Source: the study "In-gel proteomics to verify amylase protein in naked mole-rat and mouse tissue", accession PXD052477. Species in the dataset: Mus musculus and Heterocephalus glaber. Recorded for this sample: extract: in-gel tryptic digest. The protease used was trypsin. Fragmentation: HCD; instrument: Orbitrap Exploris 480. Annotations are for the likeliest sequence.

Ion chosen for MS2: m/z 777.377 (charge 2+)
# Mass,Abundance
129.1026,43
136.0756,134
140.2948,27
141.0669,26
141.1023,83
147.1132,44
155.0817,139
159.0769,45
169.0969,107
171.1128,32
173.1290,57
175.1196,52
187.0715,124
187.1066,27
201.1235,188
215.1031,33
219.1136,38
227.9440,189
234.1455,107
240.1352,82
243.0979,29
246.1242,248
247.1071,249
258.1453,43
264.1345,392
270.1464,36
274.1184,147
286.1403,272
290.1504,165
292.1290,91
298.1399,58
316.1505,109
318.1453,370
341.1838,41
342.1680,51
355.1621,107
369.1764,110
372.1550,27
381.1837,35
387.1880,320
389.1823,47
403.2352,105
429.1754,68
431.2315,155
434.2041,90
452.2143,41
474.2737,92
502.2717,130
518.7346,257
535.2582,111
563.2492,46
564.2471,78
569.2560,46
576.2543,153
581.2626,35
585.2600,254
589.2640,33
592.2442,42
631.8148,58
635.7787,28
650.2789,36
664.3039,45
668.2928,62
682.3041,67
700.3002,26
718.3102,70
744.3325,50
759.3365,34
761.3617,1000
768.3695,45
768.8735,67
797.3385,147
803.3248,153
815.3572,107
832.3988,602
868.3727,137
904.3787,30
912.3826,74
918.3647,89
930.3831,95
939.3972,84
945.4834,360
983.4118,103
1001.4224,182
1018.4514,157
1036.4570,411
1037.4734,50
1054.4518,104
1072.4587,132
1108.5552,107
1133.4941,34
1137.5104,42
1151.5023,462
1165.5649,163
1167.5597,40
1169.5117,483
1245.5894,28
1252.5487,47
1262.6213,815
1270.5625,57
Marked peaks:
175.1196  y_1
664.3039  y_5
761.3617  y_6
381.1837  y_6²⁺
832.3988  y_7
945.4834  y_8
1108.5552  y_9
1165.5649  y_10
1262.6213  y_11
631.8148  y_11²⁺
292.1290  b_2
389.1823  b_3
744.3325  y_6-NH3
1245.5894  y_11-NH3
274.1184  b_2-H2O
372.1550  b_3-NH3
429.1754  b_4-NH3
592.2442  b_5-NH3
264.1345  a_2
768.3695  parent-H2O²⁺
298.1399  internal-APE
318.1453  internal-YPG
431.2315  internal-PGYL
136.0756  imm(Y)
768.8735  parent-H2O²⁺ 13C
Candidate: QYPGYLAPETC(cam)VR - 0.99
Mods: carbamidomethylation on C11
Explained intensity: 38%
Cleavages seen: 8 of 12
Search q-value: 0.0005
Observed mass: 1552.739 Da
Residues whose order the peaks leave open: Q1-Y2, E9-V12